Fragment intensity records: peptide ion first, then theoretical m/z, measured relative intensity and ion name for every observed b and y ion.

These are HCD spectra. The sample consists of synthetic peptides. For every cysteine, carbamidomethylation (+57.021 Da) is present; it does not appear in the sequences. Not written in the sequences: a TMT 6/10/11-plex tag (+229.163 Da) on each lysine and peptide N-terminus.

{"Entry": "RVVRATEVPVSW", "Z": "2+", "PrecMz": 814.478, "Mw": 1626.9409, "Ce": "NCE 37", "mz": [205.0972, 292.1292, 386.2713, 456.8007, 488.2504, 521.3220, 570.8561, 587.3188, 619.3826, 668.9167, 712.4328, 1041.6366, 1140.7051, 1143.6157, 1242.6841], "h": [16, 52, 15, 4, 36, 100, 34, 5, 30, 23, 22, 6, 4, 5, 10], "annotation": ["y1", "y2", "b1", "b6^2+", "y4", "b7^2+", "b8^2+", "y5", "b9^2+", "b10^2+", "b11^2+", "b7", "b8", "y10", "y11"]}

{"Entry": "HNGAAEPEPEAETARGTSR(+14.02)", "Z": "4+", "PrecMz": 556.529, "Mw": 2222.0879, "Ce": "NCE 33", "mz": [189.1346, 241.1397, 269.6504, 305.1689, 340.6875, 367.2291, 381.7145, 396.8704, 405.2088, 446.2358, 453.7352, 472.2355, 481.2720, 481.7543, 518.2565, 538.2935, 546.2756, 594.8020, 609.3306, 659.3233, 680.3677, 707.8497, 772.3710, 807.8895, 809.4103, 843.4081, 1035.5057], "h": [1, 4, 24, 30, 25, 4, 1, 17, 23, 1, 4, 16, 1, 8, 2, 3, 3, 85, 12, 12, 12, 100, 6, 7, 22, 1, 2], "annotation": ["y1", "b2^2+", "b3^2+", "b4^2+", "b5^2+", "b1", "y7^2+", "y11^3+", "b6^2+", "y8^2+", "b7^2+", "y13^3+", "b2", "y9^2+", "b8^2+", "b3", "y10^2+", "y11^2+", "b4", "y12^2+", "b5", "y13^2+", "y14^2+", "y15^2+", "b6", "y16^2+", "b8"]}

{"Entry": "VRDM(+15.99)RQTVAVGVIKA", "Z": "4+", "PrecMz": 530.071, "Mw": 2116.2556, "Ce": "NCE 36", "mz": [280.7021, 300.6870, 378.2080, 411.2308, 434.9099, 447.3128, 467.9326, 486.9398, 519.9626, 557.6573, 560.3969, 600.3667, 616.3426, 651.8611, 659.4653, 676.7433, 701.3953, 716.4868, 729.9061, 779.4402, 815.5552, 886.5923], "h": [2, 4, 3, 7, 21, 100, 12, 36, 16, 4, 60, 6, 4, 19, 6, 3, 5, 20, 53, 23, 2, 1], "annotation": ["y3^2+", "b3^2+", "b7^3+", "b8^3+", "b9^3+", "y2", "b10^3+", "b11^3+", "b12^3+", "b13^3+", "y3", "b3", "b8^2+", "b9^2+", "y4", "b14^3+", "b10^2+", "y5", "b11^2+", "b12^2+", "y6", "y7"]}

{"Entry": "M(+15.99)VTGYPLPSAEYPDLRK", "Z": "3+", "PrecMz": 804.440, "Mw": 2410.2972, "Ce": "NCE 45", "mz": [266.6920, 323.2341, 376.2757, 377.2056, 429.2740, 476.2740, 510.8056, 532.3768, 577.3217, 610.8455, 634.3431, 645.4609, 702.8879, 759.4299, 760.4879, 797.4065, 807.9563, 857.5406, 1007.5433, 1020.6039, 1149.6465, 1220.6836, 1307.7157, 1404.7684, 1517.8525, 1614.9053], "h": [3, 63, 73, 27, 5, 10, 16, 8, 10, 3, 41, 100, 23, 2, 3, 30, 3, 16, 4, 18, 6, 6, 10, 35, 4, 8], "annotation": ["y2^2+", "y3^2+", "y1", "b1", "y5^2+", "b2", "y6^2+", "y2", "b3", "y8^2+", "b4", "y3", "y10^2+", "y11^2+", "y4", "b5", "y12^2+", "y5", "b7", "y6", "y7", "y8", "y9", "y10", "y11", "y12"]}

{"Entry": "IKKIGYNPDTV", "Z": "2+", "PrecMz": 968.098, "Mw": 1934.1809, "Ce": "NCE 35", "mz": [219.1339, 343.2543, 431.2137, 545.2566, 614.4414, 695.9731, 700.5121, 752.9946, 796.9742, 801.5209, 859.0344, 909.5582, 1057.7700, 1170.8541, 1227.8756, 1390.9390, 1504.9818, 1592.9412], "h": [4, 7, 10, 2, 18, 21, 11, 100, 2, 12, 92, 10, 7, 3, 3, 3, 8, 3], "annotation": ["y2", "b1", "y4", "y5", "b5^2+", "b6^2+", "b2", "b7^2+", "y10^2+", "b8^2+", "b9^2+", "b10^2+", "b3", "b4", "b5", "b6", "b7", "y10"]}

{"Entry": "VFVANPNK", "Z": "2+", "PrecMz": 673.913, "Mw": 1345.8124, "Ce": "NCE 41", "mz": [329.2386, 376.2757, 476.3070, 490.3187, 575.3754, 587.3714, 646.4125, 701.4144, 760.4555, 772.4515, 871.5199, 971.5512, 1018.5883], "h": [76, 50, 82, 11, 58, 100, 61, 25, 36, 31, 11, 3, 17], "annotation": ["b1", "y1", "b2", "y2", "b3", "y3", "b4", "y4", "b5", "y5", "y6", "b7", "y7"]}

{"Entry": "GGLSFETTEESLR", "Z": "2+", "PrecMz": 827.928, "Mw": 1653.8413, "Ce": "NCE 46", "mz": [175.1190, 288.2030, 375.2350, 457.2972, 504.2776, 544.3292, 633.3203, 691.3976, 734.3679, 820.4402, 835.4156, 921.4879, 964.4582], "h": [100, 15, 33, 18, 21, 38, 4, 28, 6, 28, 9, 5, 3], "annotation": ["y1", "y2", "y3", "b3", "y4", "b4", "y5", "b5", "y6", "b6", "y7", "b7", "y8"]}

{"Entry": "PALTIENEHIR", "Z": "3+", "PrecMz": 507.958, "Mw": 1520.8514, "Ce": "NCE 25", "mz": [175.1190, 213.1346, 277.6559, 288.2030, 334.6774, 398.2601, 399.1987, 425.2619, 455.7407, 506.2645, 511.3441, 554.3045, 612.3918, 617.8351, 668.3475, 674.3771, 725.4759, 797.3900, 854.5185, 910.4741, 968.5614, 1097.6040], "h": [18, 8, 3, 17, 23, 15, 24, 27, 20, 9, 53, 20, 100, 18, 60, 10, 33, 61, 14, 14, 3, 3], "annotation": ["y1", "y3^2+", "y4^2+", "y2", "y5^2+", "b2", "y6^2+", "y3", "y7^2+", "y8^2+", "b3", "y4", "b4", "b9^2+", "y5", "b10^2+", "b5", "y6", "b6", "y7", "b7", "b8"]}